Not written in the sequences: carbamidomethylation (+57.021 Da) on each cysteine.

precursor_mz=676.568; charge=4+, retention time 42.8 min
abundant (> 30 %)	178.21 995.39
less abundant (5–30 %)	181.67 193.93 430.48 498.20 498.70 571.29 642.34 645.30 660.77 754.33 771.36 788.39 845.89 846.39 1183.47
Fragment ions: y9 = 995.39; y9++ = 498.20; y11 +ST = 1183.47; y12++ +H = 660.77; y16++ = 845.89; y21+++ = 754.33; b6 = 571.29; b8 +AE = 771.36; y16++ isotope = 846.39
Rank 1: KENAGAAEK(gg)AISVHSTPEGCSSACK
Estimated probability: 85%
Also possible: something else - 15%
PTMs: a diglycine remnant of ubiquitin on K9
Theoretical neutral mass: 2702.2388 Da
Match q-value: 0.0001
From protein: Insulin-like growth factor 2 mRNA-binding protein 1 (IGF2BP1, Q9NZI8)
Organism: Homo sapiens

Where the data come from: The sample comes from Homo sapiens. Digest: trypsin. Peptides were fragmented with HCD and the spectra were recorded on Orbitrap Fusion Lumos.